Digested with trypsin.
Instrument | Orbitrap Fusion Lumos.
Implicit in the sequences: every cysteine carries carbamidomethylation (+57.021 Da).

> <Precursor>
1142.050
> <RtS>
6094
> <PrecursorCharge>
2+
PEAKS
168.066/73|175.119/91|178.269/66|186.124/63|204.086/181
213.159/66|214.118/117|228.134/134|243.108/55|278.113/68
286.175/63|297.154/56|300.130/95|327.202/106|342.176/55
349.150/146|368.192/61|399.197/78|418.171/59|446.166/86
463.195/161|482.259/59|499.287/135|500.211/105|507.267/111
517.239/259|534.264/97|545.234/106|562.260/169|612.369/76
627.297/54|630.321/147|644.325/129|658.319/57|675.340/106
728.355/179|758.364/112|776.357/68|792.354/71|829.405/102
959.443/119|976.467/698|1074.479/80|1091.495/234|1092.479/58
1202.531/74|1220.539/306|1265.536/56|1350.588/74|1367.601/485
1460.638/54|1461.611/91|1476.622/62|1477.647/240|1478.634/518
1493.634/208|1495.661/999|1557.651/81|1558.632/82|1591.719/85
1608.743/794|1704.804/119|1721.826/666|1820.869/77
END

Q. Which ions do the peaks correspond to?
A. 175.119: y1 | 186.124: int NV-CO | 213.159: int VL | 214.118: int NV | 243.108: int QN | 300.130: int GQN | 327.202: int NVL | 342.176: int QNV | 349.150: b3 | 399.197: int GQNV | 446.166: b4-NH3 | 463.195: b4 | 507.267: y4 | 534.264: a5 | 545.234: b5-NH3 | 562.260: b5 | 627.297: y5-NH3 | 644.325: y5 | 658.319: b6-NH3 | 675.340: b6 | 758.364: y6 | 829.405: y7 | 959.443: y8-NH3 | 976.467: y8 | 1074.479: y9-NH3 | 1091.495: y9 | 1202.531: y10-H2O | 1220.539: y10 | 1350.588: y11-NH3 | 1367.601: y11 | 1477.647: y12-H2O | 1478.634: y12-NH3 | 1495.661: y12 | 1591.719: y13-NH3 | 1608.743: y13 | 1704.804: y14-NH3 | 1721.826: y14 | 1820.869: y15

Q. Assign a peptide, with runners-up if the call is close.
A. YGQNVLIQFEDFANHNAFR, almost certain

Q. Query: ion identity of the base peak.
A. m/z 1495.661 is identified as y12, representing the last 12 residues (QFEDFANHNAFR), charge 1+.